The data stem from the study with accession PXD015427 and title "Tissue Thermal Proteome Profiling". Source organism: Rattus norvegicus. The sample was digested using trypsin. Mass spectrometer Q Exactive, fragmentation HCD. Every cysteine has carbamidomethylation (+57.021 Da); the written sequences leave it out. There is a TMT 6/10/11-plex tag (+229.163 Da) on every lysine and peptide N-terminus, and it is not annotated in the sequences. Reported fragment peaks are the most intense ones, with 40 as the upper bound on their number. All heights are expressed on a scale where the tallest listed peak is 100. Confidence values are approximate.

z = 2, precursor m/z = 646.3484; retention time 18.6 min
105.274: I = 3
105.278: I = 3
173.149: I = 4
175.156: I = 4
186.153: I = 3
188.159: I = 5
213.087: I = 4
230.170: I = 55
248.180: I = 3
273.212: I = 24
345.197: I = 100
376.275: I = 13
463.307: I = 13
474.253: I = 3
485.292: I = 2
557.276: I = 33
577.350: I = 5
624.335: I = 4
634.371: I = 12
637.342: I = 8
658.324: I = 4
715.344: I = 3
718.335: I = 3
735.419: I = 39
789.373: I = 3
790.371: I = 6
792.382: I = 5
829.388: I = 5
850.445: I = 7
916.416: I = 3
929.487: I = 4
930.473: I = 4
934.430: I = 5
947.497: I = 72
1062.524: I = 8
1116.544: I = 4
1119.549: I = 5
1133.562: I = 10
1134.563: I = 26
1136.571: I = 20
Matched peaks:
- internal-PD, 213.087
- whole tag, 230.170
- b1, 345.197
- y1, 376.275
- y2, 463.307
- y7(2+), 474.253
- b3, 557.276
- y3, 577.350
- y4, 634.371
- precursor-H2O(2+), 637.342
- b4, 658.324
- b5, 715.344
- y5, 735.419
- b6, 829.388
- y6, 850.445
- b7, 916.416
- y7-H2O, 929.487
- y7-NH3, 930.473
- y7, 947.497
Hits:
1) DPDTGNSK (99%)
Theoretical neutral mass: 1290.6821 Da; Precursor error: +0.1 ppm; Matched intensity: 72%; Protein: Splicing factor 3B subunit 4 (Sf3b4, Q6AYL5); Taxon: Rattus norvegicus; Measured neutral mass: 1290.682 Da